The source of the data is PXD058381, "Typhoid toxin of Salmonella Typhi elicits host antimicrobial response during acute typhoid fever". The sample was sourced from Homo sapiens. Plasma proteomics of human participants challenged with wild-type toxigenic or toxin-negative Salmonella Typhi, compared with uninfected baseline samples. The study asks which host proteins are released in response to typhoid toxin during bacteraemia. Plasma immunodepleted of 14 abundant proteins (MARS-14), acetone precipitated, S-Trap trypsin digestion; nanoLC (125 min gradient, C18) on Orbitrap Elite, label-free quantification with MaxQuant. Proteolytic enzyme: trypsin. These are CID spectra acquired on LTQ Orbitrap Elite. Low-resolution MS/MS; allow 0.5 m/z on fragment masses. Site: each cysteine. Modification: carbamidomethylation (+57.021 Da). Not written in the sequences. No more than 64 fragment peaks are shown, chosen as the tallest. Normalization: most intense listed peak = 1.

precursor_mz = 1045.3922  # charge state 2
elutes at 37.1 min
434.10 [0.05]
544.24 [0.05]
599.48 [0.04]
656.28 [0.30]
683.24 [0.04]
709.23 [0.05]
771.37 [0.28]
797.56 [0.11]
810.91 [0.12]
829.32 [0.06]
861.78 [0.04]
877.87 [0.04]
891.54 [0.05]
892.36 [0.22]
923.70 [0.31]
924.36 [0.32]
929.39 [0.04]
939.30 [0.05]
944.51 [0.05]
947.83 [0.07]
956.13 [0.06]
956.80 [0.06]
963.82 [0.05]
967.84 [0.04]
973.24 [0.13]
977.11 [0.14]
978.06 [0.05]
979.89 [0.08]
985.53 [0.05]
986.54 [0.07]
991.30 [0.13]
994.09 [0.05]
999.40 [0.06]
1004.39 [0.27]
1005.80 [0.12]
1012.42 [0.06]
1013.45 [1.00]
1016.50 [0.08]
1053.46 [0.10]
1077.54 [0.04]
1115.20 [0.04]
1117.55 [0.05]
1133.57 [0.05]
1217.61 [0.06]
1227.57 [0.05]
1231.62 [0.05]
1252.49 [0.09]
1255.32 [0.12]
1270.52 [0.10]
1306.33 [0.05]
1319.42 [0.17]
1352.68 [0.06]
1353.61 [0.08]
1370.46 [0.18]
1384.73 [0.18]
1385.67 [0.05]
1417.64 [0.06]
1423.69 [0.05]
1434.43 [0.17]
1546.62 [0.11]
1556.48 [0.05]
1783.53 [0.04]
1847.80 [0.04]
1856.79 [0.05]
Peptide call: IEGDEEM[Oxidation]HCSDDGFW[Dioxidation]SK
Confidence: high
Not ruled out: none
Mods: oxidation on M7 and dioxidation on W15
Formula: C85H120N22O36S2
Theoretical neutral mass: 2088.7677 Da
Precursor error: +1.0 ppm
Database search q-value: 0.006
From protein: Complement factor H (CFH, P08603)
Observed mass: 2088.770 Da
Residues the ladder does not order: I1-E2, G3-E5, S10-D11, F14-W15, S16-K17
Fragment ions: y3-H2O at 434.10, b5 at 544.24, y4 at 599.48, y5 at 656.28, y11 2+ at 709.23, y6 at 771.37, b14-H2O 2+ at 810.91, y15 2+ at 924.36, b8-H2O at 939.30, y8 at 973.24, b9 at 1117.55, y9 at 1133.57, y10-H2O at 1252.49, y10 at 1270.52, b11 at 1319.42, y11 at 1417.64, b12 at 1434.43, y12 at 1546.62, y15 at 1847.80, b15 at 1856.79